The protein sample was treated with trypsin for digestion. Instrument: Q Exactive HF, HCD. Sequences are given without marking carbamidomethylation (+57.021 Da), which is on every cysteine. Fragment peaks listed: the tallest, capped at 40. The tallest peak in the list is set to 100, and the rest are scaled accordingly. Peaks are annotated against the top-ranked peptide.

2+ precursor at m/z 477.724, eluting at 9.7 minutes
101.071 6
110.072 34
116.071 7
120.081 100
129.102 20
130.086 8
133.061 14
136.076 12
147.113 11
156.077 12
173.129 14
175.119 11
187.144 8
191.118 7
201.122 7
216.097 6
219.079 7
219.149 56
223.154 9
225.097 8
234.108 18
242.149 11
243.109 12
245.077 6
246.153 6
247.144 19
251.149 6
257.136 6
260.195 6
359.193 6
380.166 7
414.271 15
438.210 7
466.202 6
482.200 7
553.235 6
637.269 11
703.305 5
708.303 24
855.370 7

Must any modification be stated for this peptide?
No modification to report.

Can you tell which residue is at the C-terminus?
It is histidine (H).

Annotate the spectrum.
* 156.077 = y1
* 243.109 = y2
* 380.166 = y3
* 637.269 = y6
* 708.303 = y7
* 855.370 = y8
* 247.144 = b2
* 225.097 = y2-H2O
* 219.149 = a2
* 110.072 = imm(H)
* 120.081 = imm(F)

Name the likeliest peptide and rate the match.
VFAGAEHSH [0.99]

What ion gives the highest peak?
m/z 120.081 represents imm(F), namely the immonium ion of phenylalanine.